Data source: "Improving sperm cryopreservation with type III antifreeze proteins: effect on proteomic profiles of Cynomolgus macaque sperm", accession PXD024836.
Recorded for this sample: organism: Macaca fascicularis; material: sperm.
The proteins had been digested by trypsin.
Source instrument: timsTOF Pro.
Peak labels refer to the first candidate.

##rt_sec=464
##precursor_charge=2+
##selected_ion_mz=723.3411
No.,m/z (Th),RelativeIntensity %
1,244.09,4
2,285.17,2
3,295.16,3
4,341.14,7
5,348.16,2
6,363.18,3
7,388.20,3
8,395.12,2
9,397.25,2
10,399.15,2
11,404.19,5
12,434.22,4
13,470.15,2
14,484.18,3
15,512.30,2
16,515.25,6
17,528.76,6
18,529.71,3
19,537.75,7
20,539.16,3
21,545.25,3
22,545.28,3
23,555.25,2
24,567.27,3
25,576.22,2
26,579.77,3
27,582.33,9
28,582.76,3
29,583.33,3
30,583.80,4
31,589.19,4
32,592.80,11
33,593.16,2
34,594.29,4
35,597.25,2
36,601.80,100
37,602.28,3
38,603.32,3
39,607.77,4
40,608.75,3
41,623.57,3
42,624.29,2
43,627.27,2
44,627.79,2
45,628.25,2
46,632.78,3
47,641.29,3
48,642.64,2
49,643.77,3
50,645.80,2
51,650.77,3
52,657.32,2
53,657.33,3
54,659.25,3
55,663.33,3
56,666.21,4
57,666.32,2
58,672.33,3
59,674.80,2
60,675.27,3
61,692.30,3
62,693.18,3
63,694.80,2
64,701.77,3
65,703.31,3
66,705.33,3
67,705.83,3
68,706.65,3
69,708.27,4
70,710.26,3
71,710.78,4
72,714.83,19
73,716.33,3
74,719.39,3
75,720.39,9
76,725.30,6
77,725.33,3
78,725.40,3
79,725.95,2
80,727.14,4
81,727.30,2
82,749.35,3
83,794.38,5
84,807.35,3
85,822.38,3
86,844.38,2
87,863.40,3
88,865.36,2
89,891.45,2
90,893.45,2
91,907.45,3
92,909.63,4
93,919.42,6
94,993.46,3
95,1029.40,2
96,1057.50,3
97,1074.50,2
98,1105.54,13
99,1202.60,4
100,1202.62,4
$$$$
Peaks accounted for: 244.09 [b2], 341.14 [b3], 397.25 [y3], 582.33 [y5], 592.80 [y11-H2O²⁺], 601.80 [y11²⁺], 641.29 [b12-H2O²⁺], 657.33 [y12-H2O²⁺], 666.32 [y12²⁺], 710.26 [b7-NH3], 714.83 [precursor-NH3²⁺], 719.39 [y6], 727.30 [b7], 907.45 [y8], 1105.54 [y10], 1202.60 [y11]
Best candidate: NEPPTGMHANLHK [99%]
Mods: none
Chemical formula: C61H96N20O19S
Theoretical neutral mass: 1444.6881 Da
Precursor error: -14.2 ppm
Intensity explained: 41%
Bond coverage: 7 of 12
Order not fixed by the main ion series: P4-T5, G6-M7, A9-N10, L11-K13